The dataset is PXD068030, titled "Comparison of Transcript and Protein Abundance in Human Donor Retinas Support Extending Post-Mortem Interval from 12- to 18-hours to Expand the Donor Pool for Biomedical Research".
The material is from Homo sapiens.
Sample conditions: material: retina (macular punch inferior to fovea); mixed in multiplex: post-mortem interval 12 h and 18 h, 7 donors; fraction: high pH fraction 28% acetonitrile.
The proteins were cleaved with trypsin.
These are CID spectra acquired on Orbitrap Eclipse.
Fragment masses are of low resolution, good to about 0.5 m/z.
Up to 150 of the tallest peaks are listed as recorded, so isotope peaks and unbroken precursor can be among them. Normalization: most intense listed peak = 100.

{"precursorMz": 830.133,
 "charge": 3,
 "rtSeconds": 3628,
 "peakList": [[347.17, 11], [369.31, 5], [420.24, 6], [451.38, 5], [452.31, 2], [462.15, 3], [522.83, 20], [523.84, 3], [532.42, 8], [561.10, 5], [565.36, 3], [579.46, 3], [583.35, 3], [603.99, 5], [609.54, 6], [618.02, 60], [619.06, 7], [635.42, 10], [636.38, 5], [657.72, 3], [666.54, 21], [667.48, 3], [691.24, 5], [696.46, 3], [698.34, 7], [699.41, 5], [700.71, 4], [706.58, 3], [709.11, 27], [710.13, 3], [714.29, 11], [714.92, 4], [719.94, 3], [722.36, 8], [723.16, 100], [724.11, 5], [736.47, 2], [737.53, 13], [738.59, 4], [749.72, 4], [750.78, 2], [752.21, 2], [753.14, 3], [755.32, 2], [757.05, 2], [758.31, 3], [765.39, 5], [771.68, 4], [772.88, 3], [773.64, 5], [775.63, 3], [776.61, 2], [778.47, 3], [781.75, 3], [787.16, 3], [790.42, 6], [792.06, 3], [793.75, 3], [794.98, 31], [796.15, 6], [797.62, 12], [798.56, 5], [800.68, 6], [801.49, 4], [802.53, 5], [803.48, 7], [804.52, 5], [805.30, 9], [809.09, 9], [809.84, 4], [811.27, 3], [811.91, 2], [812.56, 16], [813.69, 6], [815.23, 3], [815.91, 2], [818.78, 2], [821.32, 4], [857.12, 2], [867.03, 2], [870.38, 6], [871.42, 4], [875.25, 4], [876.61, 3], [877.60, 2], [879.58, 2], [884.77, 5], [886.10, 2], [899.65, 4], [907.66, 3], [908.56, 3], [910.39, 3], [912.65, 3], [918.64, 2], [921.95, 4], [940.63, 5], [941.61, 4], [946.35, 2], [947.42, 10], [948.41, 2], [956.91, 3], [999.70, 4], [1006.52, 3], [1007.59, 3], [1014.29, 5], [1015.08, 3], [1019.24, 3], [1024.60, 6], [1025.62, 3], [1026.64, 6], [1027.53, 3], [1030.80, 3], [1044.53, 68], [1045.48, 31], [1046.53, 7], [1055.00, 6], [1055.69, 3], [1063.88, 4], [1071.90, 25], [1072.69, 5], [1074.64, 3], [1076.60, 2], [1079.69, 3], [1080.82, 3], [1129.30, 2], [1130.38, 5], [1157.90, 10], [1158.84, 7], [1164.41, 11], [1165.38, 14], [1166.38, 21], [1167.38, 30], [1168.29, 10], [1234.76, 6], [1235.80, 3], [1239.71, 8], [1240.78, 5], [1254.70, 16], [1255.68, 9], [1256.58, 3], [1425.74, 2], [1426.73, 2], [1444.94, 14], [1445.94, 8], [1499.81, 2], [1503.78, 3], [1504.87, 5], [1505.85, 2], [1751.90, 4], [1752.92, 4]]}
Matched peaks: 347.17 y(3) +GDR, 462.15 y(4) +N(deam), 722.36 y(6) +IF, 947.42 y(8) +PQ, 1044.53 y(9) +P, 522.83 y(9)²⁺, 1254.70 y(11) +PL, 1425.74 y(13) +GN, 1751.90 y(16) +PTQ, 737.53 b(1) +(tmtpro)-K(tmtpro), 532.42 b(4)²⁺ +PTQ, 1234.76 b(6) +GN, 618.02 b(6)²⁺, 666.54 b(7)²⁺ +P, 1444.94 b(8) +L, 723.16 b(8)²⁺, 940.63 b(12)²⁺, 1071.90 b(14)²⁺ +FN(deam), 1157.90 b(16)²⁺ +GD, 918.64 b(3)-NH3, 907.66 a(3), 714.29 b(8)-H2O²⁺ or b(8)-NH3²⁺, 738.59 b(1) M+1, 948.41 y(8) M+1, 1045.48 y(9) M+1, 1235.80 b(6) M+1, 1255.68 y(11) M+1, 1426.73 y(13) M+1, 1445.94 b(8) M+1, 1752.92 y(16) M+1
Proposed sequence: (tmtpro)-K(tmtpro)PTQGNPLPPQIFN(deam)GDR, 0.98
Modifications: a TMTpro tag on the N-terminus, a TMTpro tag on K1 and deamidation on N14
Calculated monoisotopic mass: 2487.3731 Da
Intensity explained: 44%
Protein's organism: Homo sapiens
Neutral mass: 2487.377 Da